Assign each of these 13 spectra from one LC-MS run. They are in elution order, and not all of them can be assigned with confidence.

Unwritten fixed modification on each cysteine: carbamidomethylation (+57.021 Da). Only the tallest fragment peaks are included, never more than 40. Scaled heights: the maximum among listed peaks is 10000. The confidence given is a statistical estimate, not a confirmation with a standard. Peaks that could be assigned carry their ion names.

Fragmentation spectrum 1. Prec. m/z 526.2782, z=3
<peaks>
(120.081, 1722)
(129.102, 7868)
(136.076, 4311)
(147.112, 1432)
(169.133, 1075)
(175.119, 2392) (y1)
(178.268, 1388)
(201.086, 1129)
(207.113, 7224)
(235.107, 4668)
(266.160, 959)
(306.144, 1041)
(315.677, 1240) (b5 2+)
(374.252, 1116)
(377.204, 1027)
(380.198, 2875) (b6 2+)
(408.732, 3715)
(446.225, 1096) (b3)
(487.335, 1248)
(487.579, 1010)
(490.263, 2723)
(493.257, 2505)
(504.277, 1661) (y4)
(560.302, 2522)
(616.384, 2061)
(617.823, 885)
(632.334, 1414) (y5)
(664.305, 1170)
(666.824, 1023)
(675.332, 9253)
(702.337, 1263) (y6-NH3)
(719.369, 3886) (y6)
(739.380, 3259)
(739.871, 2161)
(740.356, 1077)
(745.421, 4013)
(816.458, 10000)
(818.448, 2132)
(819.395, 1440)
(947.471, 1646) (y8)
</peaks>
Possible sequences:
- [+43.0058]-HKHIAEVSQEVTR - 30%
- HK[+43.0058]HIAEVSQEVTR - 25%
Too few site-determining ions to place the modification firmly.
Precursor neutral mass: 1575.813 Da

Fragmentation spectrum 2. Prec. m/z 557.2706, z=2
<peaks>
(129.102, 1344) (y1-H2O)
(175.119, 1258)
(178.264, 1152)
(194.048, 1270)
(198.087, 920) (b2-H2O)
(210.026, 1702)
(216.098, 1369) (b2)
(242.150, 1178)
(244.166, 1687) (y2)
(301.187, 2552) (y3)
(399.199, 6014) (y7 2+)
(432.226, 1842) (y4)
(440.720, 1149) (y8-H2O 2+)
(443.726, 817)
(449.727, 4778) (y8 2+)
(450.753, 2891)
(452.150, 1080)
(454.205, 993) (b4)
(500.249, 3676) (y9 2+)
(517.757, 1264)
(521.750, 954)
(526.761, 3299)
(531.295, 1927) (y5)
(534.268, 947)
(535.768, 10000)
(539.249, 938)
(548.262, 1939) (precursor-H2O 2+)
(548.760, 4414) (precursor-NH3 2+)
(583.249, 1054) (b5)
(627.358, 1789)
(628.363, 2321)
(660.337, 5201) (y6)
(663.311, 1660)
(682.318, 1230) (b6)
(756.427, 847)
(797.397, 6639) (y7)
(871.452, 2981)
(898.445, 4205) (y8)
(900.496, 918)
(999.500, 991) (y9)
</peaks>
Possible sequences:
- [+43.0058]-ATTHEVMGPK - 85%
Elemental formula: C46H76N14O16S
Precursor neutral mass: 1112.527 Da

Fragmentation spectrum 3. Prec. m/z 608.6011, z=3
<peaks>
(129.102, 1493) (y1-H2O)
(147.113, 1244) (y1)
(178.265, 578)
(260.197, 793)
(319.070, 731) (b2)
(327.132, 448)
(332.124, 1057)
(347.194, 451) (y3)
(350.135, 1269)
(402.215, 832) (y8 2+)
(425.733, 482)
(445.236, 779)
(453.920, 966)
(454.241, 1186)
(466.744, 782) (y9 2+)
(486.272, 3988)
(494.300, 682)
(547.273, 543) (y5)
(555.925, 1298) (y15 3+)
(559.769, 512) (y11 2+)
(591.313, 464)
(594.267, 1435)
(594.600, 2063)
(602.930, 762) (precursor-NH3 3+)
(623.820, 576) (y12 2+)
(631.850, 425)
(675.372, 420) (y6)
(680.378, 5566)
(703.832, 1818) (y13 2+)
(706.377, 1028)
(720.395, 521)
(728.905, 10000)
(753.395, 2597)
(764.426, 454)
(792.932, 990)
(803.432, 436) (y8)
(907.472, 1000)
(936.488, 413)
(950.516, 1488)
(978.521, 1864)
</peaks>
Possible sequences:
- [+43.0058]-DCVCKGEEGAKAEAEK - 80%
Precursor neutral mass: 1822.781 Da

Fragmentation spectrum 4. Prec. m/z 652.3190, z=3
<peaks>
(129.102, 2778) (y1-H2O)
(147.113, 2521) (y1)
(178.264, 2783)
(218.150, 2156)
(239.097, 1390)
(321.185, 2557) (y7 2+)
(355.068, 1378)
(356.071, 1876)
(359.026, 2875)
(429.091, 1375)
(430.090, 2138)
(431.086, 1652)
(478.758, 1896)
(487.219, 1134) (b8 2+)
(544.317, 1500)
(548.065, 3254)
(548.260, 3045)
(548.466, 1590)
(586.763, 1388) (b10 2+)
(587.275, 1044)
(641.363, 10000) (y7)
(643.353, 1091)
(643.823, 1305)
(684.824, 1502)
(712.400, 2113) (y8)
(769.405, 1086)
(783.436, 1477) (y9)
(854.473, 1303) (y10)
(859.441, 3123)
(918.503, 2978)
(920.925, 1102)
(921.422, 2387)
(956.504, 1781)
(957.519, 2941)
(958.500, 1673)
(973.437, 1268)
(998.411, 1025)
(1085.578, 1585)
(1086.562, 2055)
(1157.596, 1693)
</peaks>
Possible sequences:
- [+43.0058]-DTQAEKQEQAAAPGPAATK - 20%
- DTQAEK[+43.0058]QEQAAAPGPAATK - 5%
Too few site-determining ions to place the modification firmly.
Precursor neutral mass: 1953.935 Da

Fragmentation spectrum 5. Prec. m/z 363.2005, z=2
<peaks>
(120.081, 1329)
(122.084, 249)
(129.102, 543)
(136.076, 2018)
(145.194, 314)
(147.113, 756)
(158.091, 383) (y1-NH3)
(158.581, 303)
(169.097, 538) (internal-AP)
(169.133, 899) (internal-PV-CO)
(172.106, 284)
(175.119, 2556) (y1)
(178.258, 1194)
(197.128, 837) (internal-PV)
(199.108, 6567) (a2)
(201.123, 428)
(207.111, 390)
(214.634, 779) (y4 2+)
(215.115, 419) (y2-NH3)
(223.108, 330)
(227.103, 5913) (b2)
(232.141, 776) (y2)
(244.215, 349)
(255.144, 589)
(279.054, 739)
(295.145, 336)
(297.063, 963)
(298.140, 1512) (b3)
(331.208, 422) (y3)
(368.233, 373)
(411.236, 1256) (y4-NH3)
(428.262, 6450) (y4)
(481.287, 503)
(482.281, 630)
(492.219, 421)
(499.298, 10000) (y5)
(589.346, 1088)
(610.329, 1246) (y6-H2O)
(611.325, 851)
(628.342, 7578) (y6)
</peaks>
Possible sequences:
- PEAPVGR - 99%
Elemental formula: C31H52N10O10
Precursor neutral mass: 724.386 Da

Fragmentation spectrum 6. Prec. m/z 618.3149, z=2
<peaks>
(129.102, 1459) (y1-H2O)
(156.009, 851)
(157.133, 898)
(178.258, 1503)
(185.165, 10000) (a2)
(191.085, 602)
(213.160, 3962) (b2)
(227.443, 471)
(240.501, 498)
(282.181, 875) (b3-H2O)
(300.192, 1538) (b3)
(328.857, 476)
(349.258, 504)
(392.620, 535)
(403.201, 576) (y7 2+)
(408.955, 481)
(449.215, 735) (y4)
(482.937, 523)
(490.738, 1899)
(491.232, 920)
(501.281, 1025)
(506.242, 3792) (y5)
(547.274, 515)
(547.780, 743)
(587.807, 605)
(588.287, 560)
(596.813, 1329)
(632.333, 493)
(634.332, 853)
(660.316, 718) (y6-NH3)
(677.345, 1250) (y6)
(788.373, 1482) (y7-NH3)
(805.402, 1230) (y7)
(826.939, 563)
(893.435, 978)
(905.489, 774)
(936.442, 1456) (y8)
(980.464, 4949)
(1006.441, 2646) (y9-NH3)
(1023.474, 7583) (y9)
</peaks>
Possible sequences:
- VISMQK[+43.0058]GGNMK - 90%
Elemental formula: C50H90N16O16S2
Precursor neutral mass: 1234.615 Da

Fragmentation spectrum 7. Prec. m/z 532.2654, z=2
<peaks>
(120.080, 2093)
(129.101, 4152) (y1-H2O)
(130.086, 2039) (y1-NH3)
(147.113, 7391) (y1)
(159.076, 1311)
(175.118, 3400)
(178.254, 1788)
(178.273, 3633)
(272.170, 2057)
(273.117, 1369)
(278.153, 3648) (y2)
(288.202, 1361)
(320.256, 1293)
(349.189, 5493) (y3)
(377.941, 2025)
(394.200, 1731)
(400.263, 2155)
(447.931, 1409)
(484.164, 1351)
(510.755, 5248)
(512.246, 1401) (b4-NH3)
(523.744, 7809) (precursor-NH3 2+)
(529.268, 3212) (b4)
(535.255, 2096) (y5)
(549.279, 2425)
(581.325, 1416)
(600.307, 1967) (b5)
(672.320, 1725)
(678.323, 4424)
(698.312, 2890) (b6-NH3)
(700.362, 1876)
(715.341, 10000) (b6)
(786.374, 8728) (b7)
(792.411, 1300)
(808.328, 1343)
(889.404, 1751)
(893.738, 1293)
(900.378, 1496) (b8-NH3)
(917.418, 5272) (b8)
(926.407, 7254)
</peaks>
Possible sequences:
- [+43.0058]-RLTDADAMK - 70%
Precursor neutral mass: 1062.516 Da

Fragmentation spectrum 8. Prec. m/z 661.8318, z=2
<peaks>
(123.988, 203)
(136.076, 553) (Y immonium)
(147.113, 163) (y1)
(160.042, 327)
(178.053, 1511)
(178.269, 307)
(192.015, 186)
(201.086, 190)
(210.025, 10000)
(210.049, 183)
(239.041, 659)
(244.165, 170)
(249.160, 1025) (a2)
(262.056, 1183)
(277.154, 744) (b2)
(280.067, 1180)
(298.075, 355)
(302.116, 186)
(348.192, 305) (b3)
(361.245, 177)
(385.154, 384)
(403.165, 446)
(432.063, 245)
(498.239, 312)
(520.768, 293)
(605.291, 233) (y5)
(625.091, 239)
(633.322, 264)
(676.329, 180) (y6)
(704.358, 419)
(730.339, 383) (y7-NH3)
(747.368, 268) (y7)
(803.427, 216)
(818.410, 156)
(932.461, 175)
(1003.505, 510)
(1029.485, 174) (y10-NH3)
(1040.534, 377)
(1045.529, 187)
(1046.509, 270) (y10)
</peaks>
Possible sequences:
- YLAEVAAGDDK[+43.0058]K - 60%
- [+43.0058]-YLAEVAAGDDKK - 10%
Too few site-determining ions to place the modification firmly.
Precursor neutral mass: 1321.649 Da

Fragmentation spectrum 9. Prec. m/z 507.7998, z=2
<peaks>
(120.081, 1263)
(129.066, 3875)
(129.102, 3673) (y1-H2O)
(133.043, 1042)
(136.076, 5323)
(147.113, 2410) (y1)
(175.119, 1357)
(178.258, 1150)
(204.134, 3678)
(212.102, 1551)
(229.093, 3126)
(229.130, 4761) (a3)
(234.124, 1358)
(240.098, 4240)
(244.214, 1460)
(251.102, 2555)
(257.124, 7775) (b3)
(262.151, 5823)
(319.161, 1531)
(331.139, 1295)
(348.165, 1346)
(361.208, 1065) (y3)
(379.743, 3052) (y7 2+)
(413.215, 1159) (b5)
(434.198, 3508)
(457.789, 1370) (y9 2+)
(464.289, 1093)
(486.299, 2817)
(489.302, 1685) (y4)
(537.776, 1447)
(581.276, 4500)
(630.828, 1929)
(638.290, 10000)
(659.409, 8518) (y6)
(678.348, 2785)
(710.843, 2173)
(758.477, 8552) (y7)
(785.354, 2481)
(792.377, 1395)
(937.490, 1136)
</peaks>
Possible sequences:
- [+43.0058]-GGVVGIKVDK - 85%
Elemental formula: C44H79N13O14
Precursor neutral mass: 1013.585 Da

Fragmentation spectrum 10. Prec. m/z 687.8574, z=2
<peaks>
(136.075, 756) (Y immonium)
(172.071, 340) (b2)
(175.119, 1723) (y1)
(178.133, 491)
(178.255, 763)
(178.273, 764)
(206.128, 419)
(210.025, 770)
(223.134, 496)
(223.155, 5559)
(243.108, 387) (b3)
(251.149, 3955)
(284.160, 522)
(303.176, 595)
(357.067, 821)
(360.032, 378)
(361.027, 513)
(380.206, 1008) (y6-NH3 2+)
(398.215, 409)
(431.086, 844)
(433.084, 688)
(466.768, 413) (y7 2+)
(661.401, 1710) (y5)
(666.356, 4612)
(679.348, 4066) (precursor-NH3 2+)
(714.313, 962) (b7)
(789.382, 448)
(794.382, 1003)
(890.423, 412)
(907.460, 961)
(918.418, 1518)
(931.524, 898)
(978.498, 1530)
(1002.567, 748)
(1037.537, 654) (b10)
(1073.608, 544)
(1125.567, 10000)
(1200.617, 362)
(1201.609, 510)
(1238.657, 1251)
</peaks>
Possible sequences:
- [+43.0058]-AGAAERDLPLYR - 65%
Precursor neutral mass: 1373.700 Da

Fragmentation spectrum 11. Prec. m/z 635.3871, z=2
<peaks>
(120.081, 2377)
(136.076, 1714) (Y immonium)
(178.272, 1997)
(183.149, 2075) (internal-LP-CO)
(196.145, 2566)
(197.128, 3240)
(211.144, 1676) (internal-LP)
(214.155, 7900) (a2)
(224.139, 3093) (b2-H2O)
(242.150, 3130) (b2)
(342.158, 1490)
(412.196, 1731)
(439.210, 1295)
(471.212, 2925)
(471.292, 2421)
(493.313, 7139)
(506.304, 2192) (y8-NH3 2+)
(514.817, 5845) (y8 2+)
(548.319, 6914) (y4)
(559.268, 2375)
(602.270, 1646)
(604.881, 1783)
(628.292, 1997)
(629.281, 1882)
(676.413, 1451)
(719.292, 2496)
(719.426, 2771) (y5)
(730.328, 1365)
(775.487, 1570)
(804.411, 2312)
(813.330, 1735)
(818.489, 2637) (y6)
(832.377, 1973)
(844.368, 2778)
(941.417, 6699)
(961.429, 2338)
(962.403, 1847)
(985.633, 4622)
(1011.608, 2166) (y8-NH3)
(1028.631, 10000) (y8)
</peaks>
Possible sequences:
- QLPLVK[+43.0058]PYLR - 35%
Precursor neutral mass: 1268.760 Da

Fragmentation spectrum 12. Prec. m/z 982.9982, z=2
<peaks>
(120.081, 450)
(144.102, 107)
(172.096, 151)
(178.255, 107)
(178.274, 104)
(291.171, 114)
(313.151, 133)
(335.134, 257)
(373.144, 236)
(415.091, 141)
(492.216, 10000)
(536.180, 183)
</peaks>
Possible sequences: unknown
Precursor neutral mass: 1963.982 Da

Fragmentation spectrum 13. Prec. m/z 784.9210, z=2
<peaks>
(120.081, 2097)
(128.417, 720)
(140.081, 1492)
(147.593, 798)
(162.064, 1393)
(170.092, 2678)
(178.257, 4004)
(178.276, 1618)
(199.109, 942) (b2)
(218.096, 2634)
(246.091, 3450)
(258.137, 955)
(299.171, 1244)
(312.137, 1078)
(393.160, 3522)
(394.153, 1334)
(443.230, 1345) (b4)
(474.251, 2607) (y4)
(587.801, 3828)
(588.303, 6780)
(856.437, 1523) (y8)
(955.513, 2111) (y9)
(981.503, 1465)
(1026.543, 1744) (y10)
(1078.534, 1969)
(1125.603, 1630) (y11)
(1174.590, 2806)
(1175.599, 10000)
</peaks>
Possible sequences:
- TPLMVAVGLPDPAMR at M+1 - 90%
Elemental formula: C69H118N18O19S2
Precursor neutral mass: 1567.827 Da (M+1 peak)

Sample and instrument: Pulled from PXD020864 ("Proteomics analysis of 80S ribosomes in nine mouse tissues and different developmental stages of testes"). Organism of origin: Mus musculus. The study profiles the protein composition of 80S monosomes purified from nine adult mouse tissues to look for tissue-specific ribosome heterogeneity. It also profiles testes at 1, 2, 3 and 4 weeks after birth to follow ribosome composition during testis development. Conditions of this sample: material: brain; time: adult; extract: 80S ribosome (monosome) proteins. Digested with trypsin. Peptides were fragmented with HCD and the spectra were recorded on Orbitrap Fusion Lumos.